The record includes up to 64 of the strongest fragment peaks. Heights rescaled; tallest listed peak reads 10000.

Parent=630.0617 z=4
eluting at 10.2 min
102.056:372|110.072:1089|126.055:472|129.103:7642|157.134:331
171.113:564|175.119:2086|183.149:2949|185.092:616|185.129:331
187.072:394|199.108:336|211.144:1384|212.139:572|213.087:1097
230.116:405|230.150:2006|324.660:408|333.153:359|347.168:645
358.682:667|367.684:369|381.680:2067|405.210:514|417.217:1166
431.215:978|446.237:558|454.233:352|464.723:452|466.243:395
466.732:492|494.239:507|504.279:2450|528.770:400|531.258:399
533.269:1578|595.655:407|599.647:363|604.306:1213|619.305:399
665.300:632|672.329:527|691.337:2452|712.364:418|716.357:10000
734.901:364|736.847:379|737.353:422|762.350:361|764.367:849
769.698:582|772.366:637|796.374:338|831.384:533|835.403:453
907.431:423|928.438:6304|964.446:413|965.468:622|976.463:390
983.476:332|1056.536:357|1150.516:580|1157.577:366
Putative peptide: LPPTSAHGNVAEGETKPDPDVTER, probability 99%
PTMs: none; Theoretical neutral mass: 2516.2143 Da; Precursor mass error: +1.3 ppm; Observed mass: 2516.218 Da; Residues whose order the peaks leave open: L1-P2, T4-H7, G8-V10, G13-E14, T22-E23
Fragment ions: 716.357 y6, 928.438 y8, 183.149 a2, 504.279 y4, 175.119 y1, 230.150 int(TK), 211.144 b2, 213.087 int(PD), 110.072 H immonium, 358.682 y6^2+, 772.366 y14^2+, 185.092 int(PD-28), 769.698 y22^3+, 212.139 int(TK-18), 171.113 int(VA), 831.384 y7, 672.329 y12^2+, 405.210 y3, 494.239 int(PTSAH), 464.723 y8^2+, 907.431 y17^2+, 737.353 y21^3+, 528.770 y9^2+, 619.305 y5, 187.072 int(EG), 736.847 y13^2+, 102.056 E immonium, 1157.577 y10, 1056.536 y9, 454.233 int(PPTSA), 199.108 int(PT)

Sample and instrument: The sample originates from Homo sapiens. The study maps proteome changes in primary human peripheral blood mononuclear cells after inflammatory stimulation and after additional dexamethasone treatment. This dataset holds the secreted proteins (culture supernatant) of stimulated, dexamethasone-treated cells from three donors, each measured twice. Experimental condition: material: PBMC culture supernatant; treatment: inflammatory stimulation plus dexamethasone; method: Q Exactive LC-MS/MS. Fragmentation mode: HCD.